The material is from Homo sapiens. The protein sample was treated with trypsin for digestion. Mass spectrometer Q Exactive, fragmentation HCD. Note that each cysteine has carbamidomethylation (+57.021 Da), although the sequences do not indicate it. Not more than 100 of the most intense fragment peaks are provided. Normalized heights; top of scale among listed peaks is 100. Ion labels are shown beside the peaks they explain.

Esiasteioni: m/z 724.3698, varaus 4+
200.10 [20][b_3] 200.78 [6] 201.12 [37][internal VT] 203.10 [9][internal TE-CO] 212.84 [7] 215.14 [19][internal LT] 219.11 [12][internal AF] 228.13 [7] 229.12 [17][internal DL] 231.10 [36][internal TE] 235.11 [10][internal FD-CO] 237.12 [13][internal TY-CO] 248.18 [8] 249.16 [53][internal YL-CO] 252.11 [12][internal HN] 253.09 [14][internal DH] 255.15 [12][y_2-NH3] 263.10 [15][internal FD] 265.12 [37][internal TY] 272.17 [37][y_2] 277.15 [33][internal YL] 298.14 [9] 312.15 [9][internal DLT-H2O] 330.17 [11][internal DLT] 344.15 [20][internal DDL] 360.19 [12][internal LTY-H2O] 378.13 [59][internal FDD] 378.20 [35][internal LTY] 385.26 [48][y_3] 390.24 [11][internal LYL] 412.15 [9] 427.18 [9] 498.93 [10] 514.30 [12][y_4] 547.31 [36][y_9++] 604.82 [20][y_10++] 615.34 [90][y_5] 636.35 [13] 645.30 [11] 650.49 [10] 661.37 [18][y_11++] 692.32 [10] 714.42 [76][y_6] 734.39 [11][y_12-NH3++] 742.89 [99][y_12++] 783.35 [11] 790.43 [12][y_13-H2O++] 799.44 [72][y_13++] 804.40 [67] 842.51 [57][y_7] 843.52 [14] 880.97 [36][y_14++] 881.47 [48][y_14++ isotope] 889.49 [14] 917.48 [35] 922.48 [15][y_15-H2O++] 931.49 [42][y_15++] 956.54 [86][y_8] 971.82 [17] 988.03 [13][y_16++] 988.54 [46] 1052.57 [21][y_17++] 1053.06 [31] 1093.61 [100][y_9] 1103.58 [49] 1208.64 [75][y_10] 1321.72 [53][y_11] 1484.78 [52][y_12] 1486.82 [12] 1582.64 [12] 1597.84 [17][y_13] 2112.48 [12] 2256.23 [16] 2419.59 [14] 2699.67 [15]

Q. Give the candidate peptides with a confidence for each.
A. AGAFDDLTELTYLYLDHNKVTELPR
Confidence: 99%